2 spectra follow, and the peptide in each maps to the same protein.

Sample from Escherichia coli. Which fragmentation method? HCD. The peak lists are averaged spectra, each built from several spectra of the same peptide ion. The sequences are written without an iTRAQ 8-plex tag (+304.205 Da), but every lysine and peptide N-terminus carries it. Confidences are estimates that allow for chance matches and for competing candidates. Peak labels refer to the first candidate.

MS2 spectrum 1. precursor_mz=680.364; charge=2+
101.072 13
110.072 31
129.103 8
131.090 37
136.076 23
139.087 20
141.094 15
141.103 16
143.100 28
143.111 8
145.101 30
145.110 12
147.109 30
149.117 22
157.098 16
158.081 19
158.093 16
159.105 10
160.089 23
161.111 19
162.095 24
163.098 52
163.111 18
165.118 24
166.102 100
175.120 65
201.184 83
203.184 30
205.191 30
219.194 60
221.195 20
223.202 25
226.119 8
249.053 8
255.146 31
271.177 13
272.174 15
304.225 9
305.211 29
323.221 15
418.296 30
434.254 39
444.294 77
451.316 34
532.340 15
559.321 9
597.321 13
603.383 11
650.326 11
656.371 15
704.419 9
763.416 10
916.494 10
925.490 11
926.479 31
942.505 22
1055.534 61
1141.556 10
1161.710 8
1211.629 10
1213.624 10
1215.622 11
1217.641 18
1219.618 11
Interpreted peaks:
| m/z | ion |
|---|---|
| 175.12 | y1+ |
| 272.17 | y2+ |
| 650.33 | y5+ |
| 763.42 | y6+ |
| 926.48 | y7+ |
| 434.25 | b1+ |
| 597.32 | b2+ |
| 925.49 | b5+ |
| 158.09 | y1-NH3+ |
| 255.15 | y2-NH3+ |
| 101.07 | Q immonium |
| 136.08 | Y immonium |
| 305.21 | intact tag |
Possible peptides:
* EYLSQYPR - 99%

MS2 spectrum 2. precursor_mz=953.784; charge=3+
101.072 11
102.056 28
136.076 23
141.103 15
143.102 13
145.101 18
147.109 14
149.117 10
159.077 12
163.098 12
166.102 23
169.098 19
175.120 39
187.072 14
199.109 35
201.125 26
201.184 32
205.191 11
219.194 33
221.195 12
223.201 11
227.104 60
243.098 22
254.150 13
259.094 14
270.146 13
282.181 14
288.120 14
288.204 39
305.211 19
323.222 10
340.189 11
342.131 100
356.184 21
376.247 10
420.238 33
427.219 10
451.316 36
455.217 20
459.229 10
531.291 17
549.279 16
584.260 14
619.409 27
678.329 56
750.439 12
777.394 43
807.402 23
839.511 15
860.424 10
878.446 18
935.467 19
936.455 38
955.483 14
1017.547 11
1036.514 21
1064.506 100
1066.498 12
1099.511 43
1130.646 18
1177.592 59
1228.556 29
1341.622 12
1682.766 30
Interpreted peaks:
| m/z | ion |
|---|---|
| 175.12 | y1+ |
| 288.20 | y2+ |
| 531.29 | y4+ |
| 807.40 | y6+ |
| 936.46 | y7+ |
| 1099.51 | y8+ |
| 1228.56 | y9+ |
| 1341.62 | y10+ |
| 1682.77 | y13+ |
| 420.24 | b1+ |
| 549.28 | b2+ |
| 678.33 | b3+ |
| 777.39 | b4+ |
| 878.45 | b5+ |
| 935.47 | b6+ |
| 1064.51 | b7+ |
| 1177.59 | b8+ |
| 860.42 | b5-H2O+ |
| 1036.51 | a7+ |
| 159.08 | int(TG) |
| 187.07 | int(GE) |
| 199.11 | int(PE-CO) |
| 201.13 | int(VT) |
| 227.10 | int(PE) |
| 259.09 | int(EE) |
| 288.12 | int(TGE) |
| 340.19 | int(ELP) |
| 342.13 | int(PED) |
| 455.22 | int(LPED) |
| 584.26 | int(PEDLE) |
| 102.06 | E immonium |
| 136.08 | Y immonium |
| 305.21 | intact tag |
Possible peptides:
* DEEVTGELPEDLEYEEFNEIR - 99%

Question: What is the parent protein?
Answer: Chromosome partition protein MukF (mukF, P60293).

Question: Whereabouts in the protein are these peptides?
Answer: DEEVTGELPEDLEYEEFNEIR (335-355), EYLSQYPR (384-391).

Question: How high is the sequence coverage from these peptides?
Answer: Coverage: 29 of 440 residues, 7%.